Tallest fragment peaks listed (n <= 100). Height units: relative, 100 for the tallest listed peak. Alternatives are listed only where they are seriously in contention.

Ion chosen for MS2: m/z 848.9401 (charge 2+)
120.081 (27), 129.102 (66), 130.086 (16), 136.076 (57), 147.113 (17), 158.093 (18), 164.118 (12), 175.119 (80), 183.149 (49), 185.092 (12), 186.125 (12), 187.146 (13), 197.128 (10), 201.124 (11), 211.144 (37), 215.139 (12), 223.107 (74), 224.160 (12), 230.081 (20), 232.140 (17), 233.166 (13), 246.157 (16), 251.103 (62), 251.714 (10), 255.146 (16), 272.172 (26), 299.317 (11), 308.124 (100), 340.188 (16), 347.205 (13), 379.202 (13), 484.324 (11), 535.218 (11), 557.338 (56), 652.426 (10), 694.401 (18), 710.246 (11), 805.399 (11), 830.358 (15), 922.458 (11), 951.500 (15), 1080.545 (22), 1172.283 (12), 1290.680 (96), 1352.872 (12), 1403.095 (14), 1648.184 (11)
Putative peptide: SYGVPIEEQHPITAR
ID confidence: secure, 99%
Could also be: n/a
Theoretical neutral mass: 1695.8580 Da; Mass error: +4.5 ppm; Share of listed intensity explained: 64%; Bond coverage: 10 of 14; Source protein: Uncharacterized protein (CHLRE_02g144450v5, A8J0T8); Taxon: Chlamydomonas reinhardtii; Peptide ends: one end was not made by the enzyme
Fragment assignments: 136.076 (imm Y), 158.093 (y1-NH3+), 175.119 (y1+), 183.149 (internal PI-CO), 187.146 (internal IT-CO), 197.128 (internal VP), 211.144 (internal PI), 215.139 (internal IT), 223.107 (a2+), 246.157 (y2+), 251.103 (b2+), 308.124 (b3+), 340.188 (internal PIE), 347.205 (y3+), 557.338 (y5+), 694.401 (y6+), 951.500 (y8+), 1080.545 (y9+), 1290.680 (y11+)

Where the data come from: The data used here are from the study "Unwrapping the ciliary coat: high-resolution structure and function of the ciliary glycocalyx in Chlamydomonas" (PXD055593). Sample organism: Chlamydomonas reinhardtii. The enzyme used for digestion was trypsin. The spectra come from Q Exactive HF, and fragmentation was by HCD.